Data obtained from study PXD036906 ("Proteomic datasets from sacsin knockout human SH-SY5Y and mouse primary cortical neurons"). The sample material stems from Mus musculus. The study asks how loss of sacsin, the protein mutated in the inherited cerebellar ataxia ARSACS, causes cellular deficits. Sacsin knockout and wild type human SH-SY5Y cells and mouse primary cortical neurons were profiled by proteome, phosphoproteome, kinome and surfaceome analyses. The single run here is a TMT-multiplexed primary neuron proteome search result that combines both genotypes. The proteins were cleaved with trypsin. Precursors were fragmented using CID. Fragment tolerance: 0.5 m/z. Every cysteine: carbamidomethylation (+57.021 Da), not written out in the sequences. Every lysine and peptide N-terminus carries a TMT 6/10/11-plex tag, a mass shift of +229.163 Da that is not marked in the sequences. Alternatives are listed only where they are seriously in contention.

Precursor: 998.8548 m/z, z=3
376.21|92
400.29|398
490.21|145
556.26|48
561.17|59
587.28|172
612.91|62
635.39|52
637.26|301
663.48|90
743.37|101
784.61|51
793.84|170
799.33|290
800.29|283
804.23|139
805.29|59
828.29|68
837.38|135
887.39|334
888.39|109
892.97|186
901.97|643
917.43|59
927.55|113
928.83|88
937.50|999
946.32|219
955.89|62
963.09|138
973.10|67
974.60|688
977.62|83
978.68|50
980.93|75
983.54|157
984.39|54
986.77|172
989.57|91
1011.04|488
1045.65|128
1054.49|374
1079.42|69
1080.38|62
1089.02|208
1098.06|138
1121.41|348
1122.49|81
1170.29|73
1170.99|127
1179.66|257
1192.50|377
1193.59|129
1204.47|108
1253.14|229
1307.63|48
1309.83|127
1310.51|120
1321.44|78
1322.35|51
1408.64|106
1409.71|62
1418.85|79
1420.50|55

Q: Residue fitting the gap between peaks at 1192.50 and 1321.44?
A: Difference 128.94, in line with glutamate (E) (residue mass 129.04).

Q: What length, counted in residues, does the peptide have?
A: Length: 20 residues.

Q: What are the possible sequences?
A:
- KPDQPSLTCTSEAFSSYFNK | 99%

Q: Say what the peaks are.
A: 376.21 (y_1); 400.29 (b_3^2); 490.21 (y_2); 556.26 (b_6^2); 561.17 (y_7^2); 587.28 (b_1); 612.91 (b_7^2); 637.26 (y_3); 663.48 (b_8^2); 743.37 (b_9^2); 793.84 (b_10^2); 799.33 (b_3); 800.29 (y_4); 828.29 (b_11-18^2); 837.38 (b_11^2); 887.39 (y_5); 888.39 (y_5 M+1); 892.97 (b_12-18^2); 901.97 (b_12^2); 927.55 (b_4); 928.83 (b_13-17^2 or b_13-18^2); 937.50 (b_13^2); 974.60 (y_6); 1011.04 (b_14^2); 1045.65 (b_15-18^2); 1054.49 (b_15^2); 1089.02 (b_16-18^2); 1098.06 (b_16^2); 1121.41 (y_7); 1122.49 (y_7 M+1); 1170.99 (b_17-17^2 or b_17-18^2); 1179.66 (b_17^2); 1192.50 (y_8); 1193.59 (y_8 M+1); 1204.47 (y_19^2); 1253.14 (b_18^2); 1307.63 (b_8-18); 1310.51 (b_19^2); 1321.44 (y_9); 1322.35 (y_9 M+1); 1408.64 (y_10); 1409.71 (y_10 M+1)

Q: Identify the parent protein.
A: Disabled homolog 1 (Dab1, P97318), residues 463 to 482.